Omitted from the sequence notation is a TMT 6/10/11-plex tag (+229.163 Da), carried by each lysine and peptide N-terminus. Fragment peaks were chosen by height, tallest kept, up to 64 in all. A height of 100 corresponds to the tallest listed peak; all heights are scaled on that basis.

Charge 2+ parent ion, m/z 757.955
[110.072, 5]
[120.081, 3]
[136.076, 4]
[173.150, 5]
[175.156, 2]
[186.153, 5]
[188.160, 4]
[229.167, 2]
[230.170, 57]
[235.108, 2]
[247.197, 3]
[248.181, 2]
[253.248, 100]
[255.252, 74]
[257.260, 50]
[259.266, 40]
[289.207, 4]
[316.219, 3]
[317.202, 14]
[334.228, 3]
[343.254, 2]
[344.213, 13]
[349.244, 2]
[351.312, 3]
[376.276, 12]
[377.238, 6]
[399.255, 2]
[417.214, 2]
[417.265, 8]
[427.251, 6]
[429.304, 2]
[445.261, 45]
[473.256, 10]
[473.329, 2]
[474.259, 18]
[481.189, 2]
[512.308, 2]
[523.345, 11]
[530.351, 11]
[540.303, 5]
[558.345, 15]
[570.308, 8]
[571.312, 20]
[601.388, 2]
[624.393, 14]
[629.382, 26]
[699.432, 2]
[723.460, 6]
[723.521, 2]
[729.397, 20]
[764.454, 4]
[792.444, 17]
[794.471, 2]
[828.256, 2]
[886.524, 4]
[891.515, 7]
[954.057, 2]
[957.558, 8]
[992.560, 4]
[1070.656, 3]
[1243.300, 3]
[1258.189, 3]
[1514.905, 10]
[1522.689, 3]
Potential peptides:
1. SQIAYVTFK | 0.99
Protein: RRM domain-containing protein (KIW84_024009, A0A9D4YEH8)
Precursor neutral mass: 1513.895 Da
What each peak is:
120.081	imm F
136.076	imm Y
230.170	cleaved tag
289.207	a1
317.202	b1
376.276	y1
417.265	a2
427.251	b2-H2O
445.261	b2
523.345	y2
530.351	a3
558.345	b3
601.388	a4
624.393	y3
629.382	b4
723.460	y4
764.454	a5
792.444	b5
886.524	y5
891.515	b6
957.558	y6
992.560	b7
1514.905	precursor

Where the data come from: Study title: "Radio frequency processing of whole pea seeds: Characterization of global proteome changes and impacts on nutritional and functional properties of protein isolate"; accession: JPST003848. The sample under study is from Lathyrus oleraceus subsp. oleraceus. Conditions of this sample: material: seed protein isolate. Digested with trypsin. Data were collected on Q Exactive.